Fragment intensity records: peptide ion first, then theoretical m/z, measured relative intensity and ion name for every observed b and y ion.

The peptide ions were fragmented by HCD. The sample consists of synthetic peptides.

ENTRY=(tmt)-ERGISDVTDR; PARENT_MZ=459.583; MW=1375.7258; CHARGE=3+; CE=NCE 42
mz, INTENSITY, Ion
175.119, 84, y1
258.161, 12, b2++
286.671, 5, b3++
290.146, 6, y2
343.213, 1, b4++
359.213, 8, b1
386.729, 4, b5++
391.194, 17, y3
444.243, 100, b6++
490.262, 32, y4
493.777, 6, b7++
509.767, 3, y9++
544.301, 4, b8++
572.335, 2, b3
601.814, 13, b9++
605.289, 10, y5
692.321, 17, y6
805.405, 2, y7
862.427, 5, y8
887.478, 5, b6
$$$$

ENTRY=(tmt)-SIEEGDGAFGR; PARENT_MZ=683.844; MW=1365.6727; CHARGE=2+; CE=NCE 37
mz, INTENSITY, Ion
175.119, 22, y1
232.140, 6, y2
317.202, 29, b1
379.209, 4, y3
430.286, 15, b2
450.246, 3, y4
507.267, 100, y5
559.329, 20, b3
622.294, 2, y6
679.316, 15, y7
688.371, 11, b4
745.393, 4, b5
808.358, 10, y8
860.420, 28, b6
917.441, 15, b7
937.401, 8, y9
988.478, 15, b8
1050.485, 6, y10
1135.547, 3, b9
1192.568, 6, b10
$$$$

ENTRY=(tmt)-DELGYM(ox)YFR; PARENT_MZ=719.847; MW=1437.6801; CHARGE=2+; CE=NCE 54
mz, INTENSITY, Ion
175.119, 74, y1
322.187, 9, y2
345.197, 100, b1
474.240, 71, b2
483.231, 7, y7++
485.251, 4, y3
587.324, 19, b3
644.345, 32, b4
807.409, 3, b5
$$$$

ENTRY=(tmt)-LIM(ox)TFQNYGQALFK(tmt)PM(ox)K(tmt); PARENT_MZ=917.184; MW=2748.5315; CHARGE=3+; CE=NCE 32
mz, INTENSITY, Ion
343.254, 73, b1
376.276, 64, y1
456.338, 55, b2
562.849, 18, y5++
603.374, 18, b3
619.391, 18, y6++
620.364, 100, y3
654.909, 9, y7++
704.421, 18, b4
747.449, 18, y9++
828.981, 9, y10++
851.490, 36, b5
886.003, 27, y11++
977.622, 9, y4
979.548, 9, b6
1023.566, 18, y13++
1065.595, 45, b14++
1093.591, 18, b7
1124.690, 18, y5
$$$$

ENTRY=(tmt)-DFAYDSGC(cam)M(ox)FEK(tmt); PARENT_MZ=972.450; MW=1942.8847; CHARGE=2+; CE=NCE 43
mz, INTENSITY, Ion
345.197, 100, b1
376.276, 36, y1
492.266, 45, b2
505.318, 12, y2
563.303, 38, b3
652.387, 9, y3
726.366, 9, b4
841.393, 27, b5
928.425, 4, b6
985.446, 5, b7
1145.477, 3, b8
$$$$

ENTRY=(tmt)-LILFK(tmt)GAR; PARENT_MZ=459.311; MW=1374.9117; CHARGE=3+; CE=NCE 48
mz, INTENSITY, Ion
175.119, 77, y1
246.156, 6, y2
303.178, 17, y3
330.721, 2, y4++
343.254, 100, b1
404.256, 3, y5++
456.338, 82, b2
460.798, 6, y6++
517.340, 6, y7++
537.378, 6, b5++
565.889, 3, b6++
569.422, 41, b3
660.435, 2, y4
716.491, 6, b4
807.504, 6, y5
920.588, 5, y6
1033.672, 3, y7
$$$$

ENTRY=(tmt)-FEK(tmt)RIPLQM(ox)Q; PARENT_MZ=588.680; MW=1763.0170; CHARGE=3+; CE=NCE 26
mz, INTENSITY, Ion
294.112, 32, y2
422.170, 6, y3
506.281, 21, b2
510.324, 25, b4++
566.866, 28, b5++
629.879, 27, y8++
632.307, 15, y5
671.934, 27, b7++
694.400, 12, y9++
735.964, 100, b8++
809.481, 41, b9++
$$$$

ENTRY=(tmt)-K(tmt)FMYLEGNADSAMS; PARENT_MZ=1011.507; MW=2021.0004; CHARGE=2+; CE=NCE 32
mz, INTENSITY, Ion
237.090, 7, y2
587.428, 12, b1
664.378, 17, b7++
721.399, 46, b8++
734.497, 5, b2
756.918, 29, b9++
814.431, 100, b10++
857.947, 59, b11++
865.537, 10, b3
893.466, 30, b12++
958.986, 8, b13++
1028.600, 12, b4
1141.684, 11, b5
1270.727, 10, b6
1327.748, 4, b7
1441.791, 4, b8
$$$$

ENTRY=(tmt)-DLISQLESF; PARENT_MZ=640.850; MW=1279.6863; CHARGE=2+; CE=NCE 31
mz, INTENSITY, Ion
166.086, 30, y1
253.118, 33, y2
345.197, 4, b1
458.281, 19, b2
571.365, 41, b3
658.397, 20, b4
786.456, 100, b5
899.540, 42, b6
1028.583, 41, b7
1115.615, 3, b8
$$$$

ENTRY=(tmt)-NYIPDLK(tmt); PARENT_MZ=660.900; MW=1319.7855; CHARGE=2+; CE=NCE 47
mz, INTENSITY, Ion
344.213, 100, b1
376.276, 21, y1
489.360, 33, y2
507.276, 59, b2
604.387, 4, y3
620.361, 10, b3
701.440, 19, y4
814.524, 1, y5
832.440, 3, b5
$$$$

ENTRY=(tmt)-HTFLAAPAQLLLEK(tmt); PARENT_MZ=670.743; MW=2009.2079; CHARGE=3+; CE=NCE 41
mz, INTENSITY, Ion
234.642, 3, b2++
308.176, 23, b3++
364.718, 46, b4++
367.229, 22, b1
376.276, 72, y1
400.237, 58, b5++
435.755, 30, b6++
468.277, 26, b2
484.282, 8, b7++
505.318, 91, y2
519.800, 5, b8++
583.830, 3, b9++
615.345, 50, b3
618.402, 90, y3
640.372, 3, b10++
728.429, 52, b4
731.486, 50, y4
799.466, 80, b5
844.570, 16, y5
870.503, 100, b6
967.556, 1, b7
972.629, 3, y6
1038.593, 11, b8
1043.666, 2, y7
1140.719, 2, y8
1166.652, 5, b9
$$$$